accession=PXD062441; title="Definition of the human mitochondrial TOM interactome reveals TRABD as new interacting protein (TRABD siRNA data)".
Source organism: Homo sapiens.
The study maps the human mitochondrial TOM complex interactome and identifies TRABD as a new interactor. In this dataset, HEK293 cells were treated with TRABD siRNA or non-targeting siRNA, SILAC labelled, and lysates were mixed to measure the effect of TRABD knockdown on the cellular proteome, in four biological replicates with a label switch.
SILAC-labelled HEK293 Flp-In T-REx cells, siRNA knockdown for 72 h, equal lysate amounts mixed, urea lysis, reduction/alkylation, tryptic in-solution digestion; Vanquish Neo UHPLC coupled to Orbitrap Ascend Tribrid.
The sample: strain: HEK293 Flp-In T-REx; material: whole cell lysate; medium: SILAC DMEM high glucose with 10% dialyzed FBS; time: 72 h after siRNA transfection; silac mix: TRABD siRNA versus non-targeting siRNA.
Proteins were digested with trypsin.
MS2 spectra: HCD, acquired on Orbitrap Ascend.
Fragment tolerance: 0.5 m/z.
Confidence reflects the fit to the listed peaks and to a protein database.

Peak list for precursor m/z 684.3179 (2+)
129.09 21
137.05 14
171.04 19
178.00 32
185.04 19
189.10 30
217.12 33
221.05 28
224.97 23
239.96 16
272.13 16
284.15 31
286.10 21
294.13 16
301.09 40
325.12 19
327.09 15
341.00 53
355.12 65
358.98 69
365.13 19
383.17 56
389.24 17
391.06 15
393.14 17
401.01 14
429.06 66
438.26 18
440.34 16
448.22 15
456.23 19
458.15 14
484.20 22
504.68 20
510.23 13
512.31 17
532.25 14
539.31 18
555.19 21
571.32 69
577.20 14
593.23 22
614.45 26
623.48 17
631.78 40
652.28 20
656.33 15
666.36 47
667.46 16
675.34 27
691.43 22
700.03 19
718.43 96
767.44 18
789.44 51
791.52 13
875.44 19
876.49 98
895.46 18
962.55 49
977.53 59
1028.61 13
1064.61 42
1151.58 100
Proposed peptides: {"SESSTSAFSTPTR(+10)": "99%"}
PTMs: a heavy SILAC label on R13
Formula: C49[13C]6H88N12[15N]4O24
Precursor mass error: -2.0 ppm
Bond coverage: 10 of 12
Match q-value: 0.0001
Neutral mass: 1366.621 Da
Assigned peaks: 185.04 y1+; 383.17 y3+; 484.20 y4+; 571.32 y5+; 718.43 y6+; 789.44 y7+; 876.49 y8+; 977.53 y9+; 1064.61 y10+; 1151.58 y11+; 217.12 b2+; 391.06 b4+; 286.10 b3-H2O+; 189.10 a2+; 675.34 precursor-H2O++